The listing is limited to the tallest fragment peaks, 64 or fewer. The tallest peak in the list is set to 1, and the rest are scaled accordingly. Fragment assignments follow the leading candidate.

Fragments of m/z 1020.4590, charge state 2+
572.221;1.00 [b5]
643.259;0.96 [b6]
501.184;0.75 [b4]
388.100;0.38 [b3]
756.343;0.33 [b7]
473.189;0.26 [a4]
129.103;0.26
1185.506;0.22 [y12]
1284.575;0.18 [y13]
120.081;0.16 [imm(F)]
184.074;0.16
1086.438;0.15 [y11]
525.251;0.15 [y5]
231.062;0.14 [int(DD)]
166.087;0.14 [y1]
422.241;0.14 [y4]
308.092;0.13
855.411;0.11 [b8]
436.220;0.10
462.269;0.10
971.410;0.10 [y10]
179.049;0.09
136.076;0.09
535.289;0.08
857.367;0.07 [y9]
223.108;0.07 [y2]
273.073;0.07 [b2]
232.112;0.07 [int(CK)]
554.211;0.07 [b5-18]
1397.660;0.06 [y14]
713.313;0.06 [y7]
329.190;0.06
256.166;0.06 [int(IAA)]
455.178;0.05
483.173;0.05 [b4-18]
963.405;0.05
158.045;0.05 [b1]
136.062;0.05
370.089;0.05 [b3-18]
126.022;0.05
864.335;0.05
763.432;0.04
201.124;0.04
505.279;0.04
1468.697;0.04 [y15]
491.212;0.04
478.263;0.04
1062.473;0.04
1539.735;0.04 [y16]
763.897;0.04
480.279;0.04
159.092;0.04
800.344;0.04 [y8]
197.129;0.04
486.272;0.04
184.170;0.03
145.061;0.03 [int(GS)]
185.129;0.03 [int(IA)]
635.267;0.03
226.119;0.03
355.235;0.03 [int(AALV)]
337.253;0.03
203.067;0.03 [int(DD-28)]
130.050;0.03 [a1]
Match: (ac)-DDDIAALVVDNGSGMCKAGF 99%
Precursor error: +2.9 ppm
Intensity explained: 77%
Backbone bonds with an ion: 17 of 19
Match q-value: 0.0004
Protein match: Actin, cytoplasmic 1 (Actb, P60710)
Taxon: Mus musculus

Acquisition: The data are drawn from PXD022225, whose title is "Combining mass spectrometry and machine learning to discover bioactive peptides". The sample derives from Mus musculus. Undigested sample; no protease applied. The experiment used HCD for fragmentation.